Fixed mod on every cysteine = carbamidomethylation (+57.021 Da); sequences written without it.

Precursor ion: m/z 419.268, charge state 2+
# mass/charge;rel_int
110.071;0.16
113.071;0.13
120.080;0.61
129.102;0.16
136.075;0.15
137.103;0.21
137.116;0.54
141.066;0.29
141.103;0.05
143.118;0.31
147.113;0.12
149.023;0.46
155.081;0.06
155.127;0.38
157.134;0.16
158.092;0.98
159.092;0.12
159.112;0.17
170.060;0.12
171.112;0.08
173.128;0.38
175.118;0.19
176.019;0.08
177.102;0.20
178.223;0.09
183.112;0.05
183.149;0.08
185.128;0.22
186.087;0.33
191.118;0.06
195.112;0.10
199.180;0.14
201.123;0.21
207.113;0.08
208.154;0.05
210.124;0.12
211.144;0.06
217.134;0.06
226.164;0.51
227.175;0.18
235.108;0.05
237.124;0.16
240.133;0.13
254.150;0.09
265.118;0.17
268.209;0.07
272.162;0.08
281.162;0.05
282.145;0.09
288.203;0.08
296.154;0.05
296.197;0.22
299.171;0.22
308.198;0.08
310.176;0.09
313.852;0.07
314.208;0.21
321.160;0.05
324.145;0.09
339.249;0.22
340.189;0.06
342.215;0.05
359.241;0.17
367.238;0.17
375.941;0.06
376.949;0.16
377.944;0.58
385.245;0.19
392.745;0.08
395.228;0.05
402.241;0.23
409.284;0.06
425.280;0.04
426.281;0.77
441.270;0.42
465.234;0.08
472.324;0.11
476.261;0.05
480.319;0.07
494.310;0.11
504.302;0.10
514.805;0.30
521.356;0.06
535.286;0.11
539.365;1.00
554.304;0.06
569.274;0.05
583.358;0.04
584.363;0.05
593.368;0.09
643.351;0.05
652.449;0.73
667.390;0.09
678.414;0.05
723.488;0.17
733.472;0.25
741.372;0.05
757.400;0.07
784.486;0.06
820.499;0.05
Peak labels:
ion	m/z
y1	155.127
y2	226.164
y3	339.249
y4	426.281
y5	539.365
y6	652.449
y7	723.488
b2	186.087
b3	299.171
y1-H2O	137.116
y2-H2O	208.154
y5-H2O	521.356
b3-H2O	281.162
b3-NH3	282.145
b4-NH3	395.228
a2	158.092
SLA-H2O internal	254.150
SLA internal	272.162
LLS-H2O internal	296.197
LLS internal	314.208
ALLS internal	385.245
Call: NALLSLAK[Label:13C(6)15N(2)]
ID confidence: 0.99
PTMs: a heavy SILAC label on K8 | Elemental formula: C31[13C]6H68N8[15N]2O11 | Explained intensity: 39% | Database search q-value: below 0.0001 | From protein: Annexin A1 (ANXA1, P04083) | Location: 178-185 | Residues whose order the peaks leave open: none

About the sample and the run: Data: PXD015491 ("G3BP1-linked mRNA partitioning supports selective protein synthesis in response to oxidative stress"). Organism(s): Homo sapiens. Experimental condition: strain: PC-3; material: cells; extract: streptavidin pull-down of APEX-biotinylated proteins; silac mix: light empty-vector APEX control and heavy APEX-G3BP1. Proteins were proteolysed with trypsin. Spectra were acquired by HCD fragmentation; the instrument was Orbitrap Fusion Lumos.